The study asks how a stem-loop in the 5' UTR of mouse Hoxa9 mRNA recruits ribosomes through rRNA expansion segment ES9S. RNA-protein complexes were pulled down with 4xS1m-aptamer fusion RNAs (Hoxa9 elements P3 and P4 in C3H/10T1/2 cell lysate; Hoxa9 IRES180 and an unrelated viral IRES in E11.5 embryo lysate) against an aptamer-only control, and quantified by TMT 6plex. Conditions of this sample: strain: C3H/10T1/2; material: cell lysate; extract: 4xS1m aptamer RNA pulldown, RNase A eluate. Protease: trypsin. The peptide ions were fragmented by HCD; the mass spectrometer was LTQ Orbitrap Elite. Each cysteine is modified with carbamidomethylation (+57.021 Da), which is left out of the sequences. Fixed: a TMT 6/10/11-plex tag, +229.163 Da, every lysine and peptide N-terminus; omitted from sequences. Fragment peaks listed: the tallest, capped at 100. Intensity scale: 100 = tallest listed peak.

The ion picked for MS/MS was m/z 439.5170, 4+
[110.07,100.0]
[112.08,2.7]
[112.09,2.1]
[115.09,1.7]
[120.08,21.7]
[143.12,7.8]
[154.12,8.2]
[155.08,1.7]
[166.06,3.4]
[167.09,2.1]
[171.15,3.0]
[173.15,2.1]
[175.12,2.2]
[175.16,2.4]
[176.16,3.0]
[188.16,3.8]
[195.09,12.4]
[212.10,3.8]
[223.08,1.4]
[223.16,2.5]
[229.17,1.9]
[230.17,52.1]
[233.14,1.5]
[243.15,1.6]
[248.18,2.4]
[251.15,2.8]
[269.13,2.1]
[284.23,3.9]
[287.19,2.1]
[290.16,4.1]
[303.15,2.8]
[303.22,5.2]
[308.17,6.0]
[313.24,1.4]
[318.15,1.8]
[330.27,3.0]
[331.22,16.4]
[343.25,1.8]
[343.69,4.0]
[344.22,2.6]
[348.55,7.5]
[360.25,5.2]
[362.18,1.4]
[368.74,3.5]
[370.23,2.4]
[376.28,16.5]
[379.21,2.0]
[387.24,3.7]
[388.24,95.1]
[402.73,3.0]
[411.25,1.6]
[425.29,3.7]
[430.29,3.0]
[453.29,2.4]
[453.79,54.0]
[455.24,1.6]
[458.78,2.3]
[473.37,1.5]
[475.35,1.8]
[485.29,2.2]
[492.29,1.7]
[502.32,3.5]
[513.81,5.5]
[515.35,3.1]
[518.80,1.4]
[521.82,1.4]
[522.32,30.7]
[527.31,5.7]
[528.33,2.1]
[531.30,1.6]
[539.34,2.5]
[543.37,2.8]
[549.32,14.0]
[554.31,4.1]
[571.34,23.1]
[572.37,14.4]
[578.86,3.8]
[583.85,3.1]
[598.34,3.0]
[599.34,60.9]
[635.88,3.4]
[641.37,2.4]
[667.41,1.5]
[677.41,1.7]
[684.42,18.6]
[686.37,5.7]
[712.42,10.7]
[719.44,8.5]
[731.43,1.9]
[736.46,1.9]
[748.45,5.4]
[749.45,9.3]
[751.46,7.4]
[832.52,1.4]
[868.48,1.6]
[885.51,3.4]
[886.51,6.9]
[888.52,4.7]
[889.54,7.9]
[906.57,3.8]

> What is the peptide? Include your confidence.
TGPNLHGLFGRK 0.99

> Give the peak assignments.
110.07 -> imm(H) | 112.09 -> imm(R-NH3) | 120.08 -> imm(F) | 155.08 -> internal GP | 167.09 -> internal HG-CO | 195.09 -> internal HG | 212.10 -> internal PN | 223.16 -> internal LH-CO | 230.17 -> intact tag | 251.15 -> internal LH | 269.13 -> internal GPN | 303.22 -> a1 | 308.17 -> internal LHG | 331.22 -> b1 | 348.55 -> y7+++ | 368.74 -> y4++ | 370.23 -> b2-H2O | 376.28 -> y1 | 388.24 -> b2 | 453.79 -> y6++ | 455.24 -> internal HGLF | 485.29 -> b3 | 513.81 -> y7-NH3++ | 515.35 -> y2-NH3 | 522.32 -> y7++ | 571.34 -> a4 | 572.37 -> y3-NH3 | 578.86 -> y8++ | 599.34 -> b4 | 635.88 -> y9++ | 684.42 -> a5 | 712.42 -> b5 | 719.44 -> y4-NH3 | 736.46 -> y4 | 906.57 -> y6

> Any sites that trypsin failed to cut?
The enzyme failed to cut after R11, giving a count of 1.

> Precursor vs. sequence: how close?
That is an error of +1.8 ppm, since the calculated m/z is 439.5162.